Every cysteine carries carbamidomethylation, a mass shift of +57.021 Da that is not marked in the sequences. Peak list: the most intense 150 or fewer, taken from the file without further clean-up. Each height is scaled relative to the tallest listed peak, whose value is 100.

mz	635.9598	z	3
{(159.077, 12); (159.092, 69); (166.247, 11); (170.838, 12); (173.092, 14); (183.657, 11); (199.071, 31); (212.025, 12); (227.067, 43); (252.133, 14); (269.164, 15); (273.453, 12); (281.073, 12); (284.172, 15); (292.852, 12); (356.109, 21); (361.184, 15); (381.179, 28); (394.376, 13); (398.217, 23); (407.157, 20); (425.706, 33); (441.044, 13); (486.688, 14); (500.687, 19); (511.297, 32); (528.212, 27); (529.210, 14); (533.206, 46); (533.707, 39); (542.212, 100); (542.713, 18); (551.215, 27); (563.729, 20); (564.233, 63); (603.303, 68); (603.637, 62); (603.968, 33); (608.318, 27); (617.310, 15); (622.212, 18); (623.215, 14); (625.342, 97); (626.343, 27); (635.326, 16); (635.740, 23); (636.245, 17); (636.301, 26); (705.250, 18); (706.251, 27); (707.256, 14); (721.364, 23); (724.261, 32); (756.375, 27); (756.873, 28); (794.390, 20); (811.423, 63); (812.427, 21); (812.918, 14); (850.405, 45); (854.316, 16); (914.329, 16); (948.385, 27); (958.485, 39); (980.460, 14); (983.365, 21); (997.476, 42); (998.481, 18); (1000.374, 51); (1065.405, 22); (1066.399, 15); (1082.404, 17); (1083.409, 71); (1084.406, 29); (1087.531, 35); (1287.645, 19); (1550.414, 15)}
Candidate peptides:
1) NS(ph)ISHSIEFWNLNHK - near certain, 98%
Calculated monoisotopic mass: 1904.8571 Da
Explained intensity: 45%
Measured neutral mass: 1904.858 Da
Order not shown by the fragments: N1-S2, S4-H5, H14-K15
Peak identities: imm(W) = 159.092, y_2 = 284.172, b_7-98(2+) = 361.184, y_3 = 398.217, b_8-98(2+) = 425.706, y_4 = 511.297, parent-98(3+) = 603.303, parent-98(3+) 13C = 603.637, parent-98(3+) 13C2 = 603.968, y_5-17 = 608.318, y_5 = 625.342, y_5 13C = 626.343, b_6 = 706.251, b_6 13C = 707.256, b_7-98 = 721.364, y_12(2+) = 756.375, y_12(2+) 13C = 756.873, y_6-17 = 794.390, y_6 = 811.423, y_6 13C = 812.427, y_13(2+) = 812.918, b_8-98 = 850.405, b_8 = 948.385, y_7 = 958.485, b_9-98 = 997.476, b_9-98 13C = 998.481, y_8 = 1087.531, y_10 = 1287.645

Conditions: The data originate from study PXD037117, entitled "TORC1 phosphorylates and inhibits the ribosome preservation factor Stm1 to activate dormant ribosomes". The study's record names Saccharomyces cerevisiae and Homo sapiens. Recorded for this sample: extract: phosphopeptides (Fe(III)-IMAC enrichment). Instrument | Orbitrap Fusion Lumos.